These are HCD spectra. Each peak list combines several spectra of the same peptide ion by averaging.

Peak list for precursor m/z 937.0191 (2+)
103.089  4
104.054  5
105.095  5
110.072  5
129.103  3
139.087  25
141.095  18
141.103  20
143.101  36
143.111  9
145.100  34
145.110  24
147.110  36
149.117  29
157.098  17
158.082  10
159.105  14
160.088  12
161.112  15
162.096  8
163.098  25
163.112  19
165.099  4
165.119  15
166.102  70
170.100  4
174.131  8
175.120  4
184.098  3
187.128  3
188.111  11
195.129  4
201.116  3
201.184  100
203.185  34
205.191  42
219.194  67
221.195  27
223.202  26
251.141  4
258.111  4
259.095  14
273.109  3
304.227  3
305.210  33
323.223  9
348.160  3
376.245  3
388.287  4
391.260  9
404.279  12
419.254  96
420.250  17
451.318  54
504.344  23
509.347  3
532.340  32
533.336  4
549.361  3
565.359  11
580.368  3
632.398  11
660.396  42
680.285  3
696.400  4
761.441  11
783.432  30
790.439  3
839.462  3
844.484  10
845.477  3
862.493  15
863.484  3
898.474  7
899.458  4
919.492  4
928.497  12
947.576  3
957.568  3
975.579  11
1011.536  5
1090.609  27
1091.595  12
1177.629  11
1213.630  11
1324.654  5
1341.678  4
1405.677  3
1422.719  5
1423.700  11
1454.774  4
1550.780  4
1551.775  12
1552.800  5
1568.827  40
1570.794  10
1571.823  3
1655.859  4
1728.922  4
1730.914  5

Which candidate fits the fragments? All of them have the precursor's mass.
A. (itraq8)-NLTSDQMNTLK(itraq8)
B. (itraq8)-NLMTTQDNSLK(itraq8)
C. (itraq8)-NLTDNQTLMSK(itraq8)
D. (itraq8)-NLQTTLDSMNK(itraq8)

Candidate D: (itraq8)-NLQTTLDSMNK(itraq8). Series b and y, matched ions: 6 for A, 6 for B, 7 for C and 18 for D.

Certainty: very strong
Peaks accounted for: {"104.054": "immonium M", "305.210": "intact tag", "391.260": "a1", "419.254": "b1", "451.318": "y1", "504.344": "a2", "532.340": "b2", "533.336": "b2 13C", "565.359": "y2", "632.398": "a3", "660.396": "b3", "696.400": "y3", "761.441": "b4", "783.432": "y4", "844.484": "b5-H2O", "845.477": "b5-NH3", "862.493": "b5", "863.484": "b5 13C", "898.474": "y5", "928.497": "p-NH3^2", "947.576": "a6", "957.568": "b6-H2O", "975.579": "b6", "1011.536": "y6", "1090.609": "b7", "1091.595": "b7 13C", "1177.629": "b8", "1213.630": "y8", "1324.654": "y9-NH3", "1341.678": "y9", "1405.677": "b10-NH3", "1422.719": "b10", "1454.774": "y10"}